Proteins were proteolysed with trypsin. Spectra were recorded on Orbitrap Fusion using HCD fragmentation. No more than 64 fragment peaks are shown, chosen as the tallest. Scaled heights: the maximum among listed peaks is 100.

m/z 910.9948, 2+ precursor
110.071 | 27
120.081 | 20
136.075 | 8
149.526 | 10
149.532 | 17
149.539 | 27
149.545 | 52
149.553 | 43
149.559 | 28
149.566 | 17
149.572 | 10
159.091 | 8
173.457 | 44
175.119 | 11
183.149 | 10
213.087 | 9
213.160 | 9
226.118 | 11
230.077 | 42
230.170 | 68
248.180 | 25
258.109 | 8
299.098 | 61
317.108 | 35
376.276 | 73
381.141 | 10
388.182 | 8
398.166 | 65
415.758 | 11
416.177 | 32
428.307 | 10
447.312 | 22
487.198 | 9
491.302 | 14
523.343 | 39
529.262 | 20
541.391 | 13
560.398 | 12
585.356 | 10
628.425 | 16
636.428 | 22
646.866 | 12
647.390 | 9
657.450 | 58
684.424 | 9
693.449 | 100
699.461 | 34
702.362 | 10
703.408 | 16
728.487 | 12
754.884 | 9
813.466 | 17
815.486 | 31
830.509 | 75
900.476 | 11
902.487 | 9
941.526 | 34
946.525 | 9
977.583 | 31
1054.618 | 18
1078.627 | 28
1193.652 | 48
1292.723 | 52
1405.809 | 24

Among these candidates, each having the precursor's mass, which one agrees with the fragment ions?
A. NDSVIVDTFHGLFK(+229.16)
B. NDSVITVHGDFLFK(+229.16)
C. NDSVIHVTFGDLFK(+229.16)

Choose A, NDSVIVDTFHGLFK(+229.16).

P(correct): 0.99
Fragment ions: 693.449 [y4], 830.509 [y5], 376.276 [y1], 230.170 [tag ion], 398.166 [b4-H2O], 299.098 [b3-H2O], 1292.723 [y9], 1193.652 [y8], 230.077 [b2], 523.343 [y2], 317.108 [b3], 416.177 [b4], 977.583 [y6], 1078.627 [y7], 110.071 [imm(H)], 1405.809 [y10], 636.428 [y3], 120.081 [imm(F)], 529.262 [b5], 703.408 [y10^2], 646.866 [y9^2], 902.487 [parent-NH3^2], 213.160 [int VI], 388.182 [a4]